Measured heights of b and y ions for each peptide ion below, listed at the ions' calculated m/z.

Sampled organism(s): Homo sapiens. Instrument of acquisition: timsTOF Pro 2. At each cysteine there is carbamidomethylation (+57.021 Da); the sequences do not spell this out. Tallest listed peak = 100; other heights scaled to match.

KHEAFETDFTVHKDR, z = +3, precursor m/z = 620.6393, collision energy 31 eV
278.1535(65) (y4^2)
327.6877(76) (y5^2)
378.2116(99) (y6^2)
395.2037(80) (b3)
418.2408(76) (y3)
422.2034(65) (b7^2)
479.7169(37) (b8^2)
555.2997(73) (y4)
559.7831(90) (y9^2)
613.3093(45) (b5)
624.3044(95) (y10^2)
654.3682(61) (y5)
697.8386(100) (y11^2)
721.8386(54) (b12^2)
733.3572(51) (y12^2)
742.3519(45) (b6)
755.4159(18) (y6)
797.8784(51) (y13^2)
866.4079(54) (y14^2)
902.4843(40) (y7)
958.4265(45) (b8)
1017.5112(49) (y8)
1118.5590(53) (y9)
1206.5426(42) (b10)
1305.6110(29) (b11)
1465.7070(7) (y12)

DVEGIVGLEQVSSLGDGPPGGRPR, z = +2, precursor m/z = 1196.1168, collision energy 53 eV
428.2728(22) (y3)
542.3157(53) (y5)
736.4213(30) (y7)
783.4247(39) (b8)
793.4427(100) (y8)
912.4673(28) (b9)
1040.5259(9) (b10)
1426.7424(19) (b14)

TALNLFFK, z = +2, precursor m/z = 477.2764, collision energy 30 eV
286.1761(12) (b3)
294.1812(16) (y2)
400.2191(16) (b4)
441.2496(54) (y3)
513.3031(12) (b5)
554.3337(28) (y4)
660.3715(9) (b6)
668.3766(100) (y5)
781.4607(89) (y6)
852.4978(43) (y7)

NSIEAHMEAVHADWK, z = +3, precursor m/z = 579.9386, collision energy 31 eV
333.1921(60) (y2)
448.2191(28) (y3)
456.6976(49) (b8^2)
519.2562(58) (y4)
541.7504(56) (b10^2)
610.2798(36) (b11^2)
612.2849(100) (y10^2)
647.8035(51) (y11^2)
652.3049(49) (b6)
656.3151(54) (y5)
703.3119(35) (b13^2)
712.3248(53) (y12^2)
755.3835(59) (y6)
768.8668(67) (y13^2)
812.3828(60) (y14^2)
826.4206(55) (y7)
912.3880(21) (b8)
955.4632(29) (y8)
1086.5037(31) (y9)
1294.5997(5) (y11)

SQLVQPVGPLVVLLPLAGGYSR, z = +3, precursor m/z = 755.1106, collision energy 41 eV
216.0979(15) (b2)
329.1819(17) (b3)
410.7192(25) (y8^2)
428.2504(4) (b4)
467.2613(23) (y9^2)
539.2573(13) (y5)
556.3090(28) (b5)
610.2944(19) (y6)
653.3617(18) (b6)
723.3784(14) (y7)
752.4301(18) (b7)
756.4509(21) (y15^2)
809.4516(9) (b8)
820.4312(100) (y8)
854.5114(30) (y17^2)
918.5407(23) (y18^2)
933.5153(17) (y9)
1019.5884(19) (b10)
1046.5994(18) (y10)
1088.6462(16) (y21^2)
1118.6569(8) (b11)
1145.6677(14) (y11)
1217.7252(11) (b12)
1244.7361(19) (y12)
1443.8933(7) (b14)
1511.8944(4) (y15)

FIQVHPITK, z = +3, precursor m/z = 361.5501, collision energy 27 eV
248.1605(100) (y2)
261.1598(56) (b2)
298.1818(66) (y5^2)
347.7159(84) (y6^2)
361.2445(48) (y3)
389.2183(52) (b3)
411.7452(79) (y7^2)
458.2973(92) (y4)
595.3562(53) (y5)
694.4246(30) (y6)
822.4832(22) (y7)

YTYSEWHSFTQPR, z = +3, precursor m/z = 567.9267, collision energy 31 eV
265.1183(47) (b2)
272.1717(29) (y2)
400.2303(36) (y3)
428.1816(36) (b3)
436.7223(66) (y7^2)
501.2780(38) (y4)
529.7620(84) (y8^2)
594.2833(36) (y9^2)
601.2511(48) (b9^2)
637.7993(79) (y10^2)
644.2562(29) (b5)
648.3464(42) (y5)
719.3309(40) (y11^2)
735.3784(86) (y6)
769.8548(80) (y12^2)
872.4373(100) (y7)
1058.5166(26) (y8)
1274.5913(25) (y10)

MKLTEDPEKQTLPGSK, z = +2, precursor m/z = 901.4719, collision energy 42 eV
373.2268(54) (b3)
388.2191(100) (y4)
718.3440(66) (b6)
1200.5929(76) (b10)
1301.6406(77) (b11)